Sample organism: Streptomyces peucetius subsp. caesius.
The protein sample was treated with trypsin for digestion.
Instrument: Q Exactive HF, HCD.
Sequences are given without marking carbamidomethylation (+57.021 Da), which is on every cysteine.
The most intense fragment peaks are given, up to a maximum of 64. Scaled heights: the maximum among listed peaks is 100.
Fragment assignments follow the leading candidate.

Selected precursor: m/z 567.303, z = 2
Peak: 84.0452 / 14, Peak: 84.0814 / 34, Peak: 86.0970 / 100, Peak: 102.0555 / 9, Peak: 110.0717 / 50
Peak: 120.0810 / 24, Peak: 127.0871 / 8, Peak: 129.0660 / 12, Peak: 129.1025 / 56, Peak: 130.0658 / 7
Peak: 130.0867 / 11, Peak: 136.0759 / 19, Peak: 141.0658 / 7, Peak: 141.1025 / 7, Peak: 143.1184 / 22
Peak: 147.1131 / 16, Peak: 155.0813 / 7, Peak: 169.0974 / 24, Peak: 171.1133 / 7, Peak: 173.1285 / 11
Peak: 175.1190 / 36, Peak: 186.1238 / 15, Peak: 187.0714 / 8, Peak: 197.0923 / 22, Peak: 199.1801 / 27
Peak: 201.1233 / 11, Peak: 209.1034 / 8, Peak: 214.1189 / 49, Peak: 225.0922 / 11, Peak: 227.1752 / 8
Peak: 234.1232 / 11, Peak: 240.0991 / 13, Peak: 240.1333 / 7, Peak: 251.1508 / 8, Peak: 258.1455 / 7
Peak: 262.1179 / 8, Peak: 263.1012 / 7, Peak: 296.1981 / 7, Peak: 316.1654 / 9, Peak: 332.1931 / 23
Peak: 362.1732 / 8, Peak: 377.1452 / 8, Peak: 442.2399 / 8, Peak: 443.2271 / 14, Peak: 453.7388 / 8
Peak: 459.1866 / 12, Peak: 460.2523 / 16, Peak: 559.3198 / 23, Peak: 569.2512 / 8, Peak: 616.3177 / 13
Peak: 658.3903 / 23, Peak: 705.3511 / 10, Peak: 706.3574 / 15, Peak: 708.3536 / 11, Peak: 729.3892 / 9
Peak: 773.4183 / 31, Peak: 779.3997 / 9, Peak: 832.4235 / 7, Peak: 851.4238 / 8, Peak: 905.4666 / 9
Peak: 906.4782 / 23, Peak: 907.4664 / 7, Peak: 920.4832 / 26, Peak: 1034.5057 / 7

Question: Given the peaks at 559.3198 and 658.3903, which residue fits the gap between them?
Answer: A gap of 99.0705 fits valine (V), residue mass 99.0684.

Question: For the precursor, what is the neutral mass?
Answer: A neutral mass of 1132.591 Da follows from (m/z − 1.00728) × 2.

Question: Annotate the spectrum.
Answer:
imm(Q-NH3) 84.0452
imm(K-NH3) 84.0814
imm(F) 120.0810
y1-H2O 129.1025
y1-NH3 130.0867
y1 147.1131
a2 186.1238
b2-NH3 197.0923
b2 214.1189
y2-NH3 258.1455
y3 332.1931
internal FDV 362.1732
internal NFD 377.1452
y4-H2O 442.2399
y4-NH3 443.2271
b4-NH3 459.1866
y4 460.2523
y5 559.3198
y6 658.3903
y7 773.4183
y8 920.4832

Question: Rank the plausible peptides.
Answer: VNFDVVQGQK
Assignment confidence: high
Close rivals: n/a

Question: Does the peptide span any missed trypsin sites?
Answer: No, none.

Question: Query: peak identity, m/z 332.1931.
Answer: Ion y3 is the peak at m/z 332.1931: the last 3 residues (GQK), charge 1+.